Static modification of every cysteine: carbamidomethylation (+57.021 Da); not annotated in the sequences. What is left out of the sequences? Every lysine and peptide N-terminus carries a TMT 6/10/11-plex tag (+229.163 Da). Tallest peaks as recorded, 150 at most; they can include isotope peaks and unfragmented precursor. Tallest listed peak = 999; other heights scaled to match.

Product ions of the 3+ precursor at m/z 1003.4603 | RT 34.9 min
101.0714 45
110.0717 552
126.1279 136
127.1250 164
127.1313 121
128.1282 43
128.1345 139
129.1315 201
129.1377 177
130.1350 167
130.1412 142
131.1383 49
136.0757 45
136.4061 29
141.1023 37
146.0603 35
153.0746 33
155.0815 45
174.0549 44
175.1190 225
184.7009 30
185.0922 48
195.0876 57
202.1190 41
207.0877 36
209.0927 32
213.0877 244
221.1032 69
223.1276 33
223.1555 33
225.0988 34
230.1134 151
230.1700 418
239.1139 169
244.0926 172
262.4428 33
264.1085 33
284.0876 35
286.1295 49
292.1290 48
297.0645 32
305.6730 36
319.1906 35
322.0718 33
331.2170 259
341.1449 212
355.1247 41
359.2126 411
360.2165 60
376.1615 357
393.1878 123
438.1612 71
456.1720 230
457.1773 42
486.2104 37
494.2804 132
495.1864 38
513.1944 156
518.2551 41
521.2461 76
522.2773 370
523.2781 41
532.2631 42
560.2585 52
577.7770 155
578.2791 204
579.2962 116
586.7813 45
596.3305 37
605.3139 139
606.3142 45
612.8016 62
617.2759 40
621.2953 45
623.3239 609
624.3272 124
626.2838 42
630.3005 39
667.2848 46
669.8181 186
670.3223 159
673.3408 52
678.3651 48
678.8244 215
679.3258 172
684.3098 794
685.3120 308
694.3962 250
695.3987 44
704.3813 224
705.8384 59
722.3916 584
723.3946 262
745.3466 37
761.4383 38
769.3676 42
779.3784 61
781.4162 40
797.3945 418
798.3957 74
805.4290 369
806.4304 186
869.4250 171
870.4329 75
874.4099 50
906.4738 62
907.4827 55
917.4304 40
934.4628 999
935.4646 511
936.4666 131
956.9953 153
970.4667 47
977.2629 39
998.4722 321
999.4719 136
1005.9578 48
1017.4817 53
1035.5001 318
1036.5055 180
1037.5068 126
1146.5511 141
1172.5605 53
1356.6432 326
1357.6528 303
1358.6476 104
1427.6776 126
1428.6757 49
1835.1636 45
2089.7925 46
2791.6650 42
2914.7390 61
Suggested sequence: EYTVM(ox)EPDQDGAAPSHTHIYQW(diox)R
Probability: 0.90
Calculated mass: 3007.3609 Da
Precursor mass error: -0.6 ppm
Intensity explained: 78%
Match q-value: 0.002
From protein: Nidogen-1 (Nid1, P10493)
Fragment annotation:
- 101.0714: imm. Q
- 110.0717: imm. H
- 126.1279: reporter
- 127.1250: reporter
- 127.1313: reporter
- 128.1282: reporter
- 128.1345: reporter
- 129.1315: reporter
- 129.1377: reporter
- 130.1350: reporter
- 130.1412: reporter
- 131.1383: reporter
- 136.0757: imm. Y
- 175.1190: y1
- 185.0922: PS internal
- 207.0877: SH-H2O internal
- 213.0877: PD internal
- 221.1032: HT-H2O internal
- 225.0988: SH internal
- 230.1700: intact tag
- 239.1139: HT internal
- 244.0926: DQ internal
- 292.1290: YQ internal
- 331.2170: a1
- 341.1449: PDQ internal
- 359.2126: b1
- 360.2165: b1 M+1
- 376.1615: y2-NH3
- 393.1878: y2
- 456.1720: PDQD internal
- 457.1773: PDQD internal M+1
- 494.2804: a2
- 513.1944: PDQDG internal
- 518.2551: y7 2+
- 521.2461: y3
- 522.2773: b2
- 523.2781: b2 M+1
- 560.2585: PSHTH internal
- 577.7770: y8-H2O 2+
- 578.2791: y8-H2O 2+ M+1
- 586.7813: y8 2+
- 605.3139: b3-H2O
- 606.3142: b3-H2O M+1
- 621.2953: y9-H2O 2+
- 623.3239: b3
- 624.3272: b3 M+1
- 630.3005: y9 2+
- 667.2848: y4-NH3
- 669.8181: y10-H2O 2+
- 670.3223: y10-H2O 2+ M+1
- 673.3408: PSHTHI internal
- 678.8244: y10 2+
- 679.3258: y10 2+ M+1
- 684.3098: y4
- 685.3120: y4 M+1
- 694.3962: a4
- 695.3987: a4 M+1
- 704.3813: b4-H2O
- 722.3916: b4
- 723.3946: b4 M+1
- 769.3676: y13-H2O 2+
- 797.3945: y5
- 798.3957: y5 M+1
- 805.4290: b5-CH4SO
- 806.4304: b5-CH4SO M+1
- 869.4250: b5
- 870.4329: b5 M+1
- 917.4304: y6-NH3
- 998.4722: b6
- 999.4719: b6 M+1
- 1005.9578: y17 2+
- 1017.4817: y7-H2O
- 1035.5001: y7
- 1036.5055: y7 M+1
- 1037.5068: y7 M+2
- 1146.5511: b8-CH4SO
- 1172.5605: y8
- 1356.6432: y10
- 1357.6528: y10 M+1
- 1358.6476: y10 M+2
- 1427.6776: y11
- 1428.6757: y11 M+1

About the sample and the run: Species: Mus musculus. The proteins underwent trypsin digestion. Acquisition: HCD on Q Exactive.